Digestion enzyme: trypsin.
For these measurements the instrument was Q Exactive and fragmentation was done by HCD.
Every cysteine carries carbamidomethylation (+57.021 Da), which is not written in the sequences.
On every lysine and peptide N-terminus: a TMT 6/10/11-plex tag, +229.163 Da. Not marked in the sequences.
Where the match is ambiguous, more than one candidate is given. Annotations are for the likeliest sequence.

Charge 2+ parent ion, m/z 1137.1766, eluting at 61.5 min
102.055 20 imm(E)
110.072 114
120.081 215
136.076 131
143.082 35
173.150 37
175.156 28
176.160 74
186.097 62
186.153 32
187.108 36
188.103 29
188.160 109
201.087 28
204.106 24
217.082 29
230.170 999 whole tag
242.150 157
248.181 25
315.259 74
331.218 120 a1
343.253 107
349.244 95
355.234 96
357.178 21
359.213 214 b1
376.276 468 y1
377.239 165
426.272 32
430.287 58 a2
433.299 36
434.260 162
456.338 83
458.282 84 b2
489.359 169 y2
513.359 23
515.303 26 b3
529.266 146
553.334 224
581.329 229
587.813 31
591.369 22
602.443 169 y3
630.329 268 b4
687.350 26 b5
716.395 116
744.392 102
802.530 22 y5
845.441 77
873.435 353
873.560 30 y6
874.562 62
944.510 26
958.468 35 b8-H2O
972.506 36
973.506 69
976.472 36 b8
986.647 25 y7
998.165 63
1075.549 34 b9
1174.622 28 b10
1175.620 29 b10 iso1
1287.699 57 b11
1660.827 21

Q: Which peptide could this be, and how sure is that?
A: EVGDGTTSVVIIAAELLK
Certainty: 99%

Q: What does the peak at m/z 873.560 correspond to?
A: Peak m/z 873.560 -> y6: the last 6 residues (AAELLK), charge 1+.

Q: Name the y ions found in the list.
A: y1, y2, y3, y5, y6 and y7.